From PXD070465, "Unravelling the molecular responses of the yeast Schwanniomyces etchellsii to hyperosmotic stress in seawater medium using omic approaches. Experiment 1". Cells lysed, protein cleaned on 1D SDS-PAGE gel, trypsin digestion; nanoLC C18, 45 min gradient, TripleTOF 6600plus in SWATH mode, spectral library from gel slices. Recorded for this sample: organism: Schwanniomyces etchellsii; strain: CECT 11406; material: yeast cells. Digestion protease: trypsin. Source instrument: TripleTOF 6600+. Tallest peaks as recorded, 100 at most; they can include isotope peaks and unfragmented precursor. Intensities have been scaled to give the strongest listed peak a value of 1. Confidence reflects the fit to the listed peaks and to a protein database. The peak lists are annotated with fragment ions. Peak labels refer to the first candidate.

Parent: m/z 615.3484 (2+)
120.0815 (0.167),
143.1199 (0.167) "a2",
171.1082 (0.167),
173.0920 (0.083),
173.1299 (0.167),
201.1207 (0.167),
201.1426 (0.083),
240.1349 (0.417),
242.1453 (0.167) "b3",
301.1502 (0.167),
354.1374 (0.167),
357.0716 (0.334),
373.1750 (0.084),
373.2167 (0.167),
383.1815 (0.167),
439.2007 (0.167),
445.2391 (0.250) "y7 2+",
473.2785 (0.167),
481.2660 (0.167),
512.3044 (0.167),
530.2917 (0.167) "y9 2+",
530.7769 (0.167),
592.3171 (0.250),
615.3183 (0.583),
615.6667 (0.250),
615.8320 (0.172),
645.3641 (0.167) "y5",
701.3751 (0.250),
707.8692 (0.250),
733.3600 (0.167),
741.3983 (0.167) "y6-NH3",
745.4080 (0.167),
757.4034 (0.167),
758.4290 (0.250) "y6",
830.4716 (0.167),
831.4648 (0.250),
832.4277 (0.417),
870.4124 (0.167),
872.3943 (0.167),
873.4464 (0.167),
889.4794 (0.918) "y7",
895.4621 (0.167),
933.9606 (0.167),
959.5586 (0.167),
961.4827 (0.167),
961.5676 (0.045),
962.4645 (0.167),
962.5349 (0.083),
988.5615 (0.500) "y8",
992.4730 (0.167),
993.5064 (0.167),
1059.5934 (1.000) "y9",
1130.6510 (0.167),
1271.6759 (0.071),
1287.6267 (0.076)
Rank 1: VAAVMLQQLEK - 95%
Calculated monoisotopic mass: 1228.6849 Da
Error: -2.2 ppm
Cleavages seen: 5 of 10
Measured neutral mass: 1228.682 Da
Residues whose order the peaks leave open: V1-A2, Q7-K11